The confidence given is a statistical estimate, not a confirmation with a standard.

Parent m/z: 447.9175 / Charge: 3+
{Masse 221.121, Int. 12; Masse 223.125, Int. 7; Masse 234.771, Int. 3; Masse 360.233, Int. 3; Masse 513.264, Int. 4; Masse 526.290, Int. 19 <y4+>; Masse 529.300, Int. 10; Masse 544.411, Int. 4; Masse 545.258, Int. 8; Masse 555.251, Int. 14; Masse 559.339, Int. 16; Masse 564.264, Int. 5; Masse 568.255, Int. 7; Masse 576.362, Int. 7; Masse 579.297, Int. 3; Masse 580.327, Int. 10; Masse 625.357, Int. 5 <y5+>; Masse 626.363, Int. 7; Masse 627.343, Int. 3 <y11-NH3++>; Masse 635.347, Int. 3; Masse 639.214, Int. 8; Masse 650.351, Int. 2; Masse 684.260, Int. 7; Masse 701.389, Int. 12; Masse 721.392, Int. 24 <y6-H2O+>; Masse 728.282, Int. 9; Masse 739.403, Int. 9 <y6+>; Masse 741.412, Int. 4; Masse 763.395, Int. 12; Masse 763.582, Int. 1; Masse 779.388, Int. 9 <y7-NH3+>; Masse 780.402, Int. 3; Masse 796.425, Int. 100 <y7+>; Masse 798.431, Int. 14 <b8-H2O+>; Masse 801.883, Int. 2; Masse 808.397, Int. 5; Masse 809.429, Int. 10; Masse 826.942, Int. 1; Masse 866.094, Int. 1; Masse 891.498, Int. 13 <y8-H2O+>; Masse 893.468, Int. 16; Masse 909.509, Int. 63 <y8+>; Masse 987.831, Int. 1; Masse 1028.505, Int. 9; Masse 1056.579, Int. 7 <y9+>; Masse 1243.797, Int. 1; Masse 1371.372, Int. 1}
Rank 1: ALTFLGNVLEHK (99%)
Modified residues: none | Calculated monoisotopic mass: 1340.7452 Da | Error: -10.8 ppm | Explained intensity: 54% | Bond coverage: 6 of 11 | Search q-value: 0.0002 | Source protein: Large ribosomal subunit protein uL22 (PDIGIT_LOCUS9405, A0A9W4UIG9)

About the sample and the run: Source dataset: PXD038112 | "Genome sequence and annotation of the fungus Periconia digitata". Taxon: Periconia digitata. Digestion of the proteins employed trypsin. The data come from timsTOF Pro.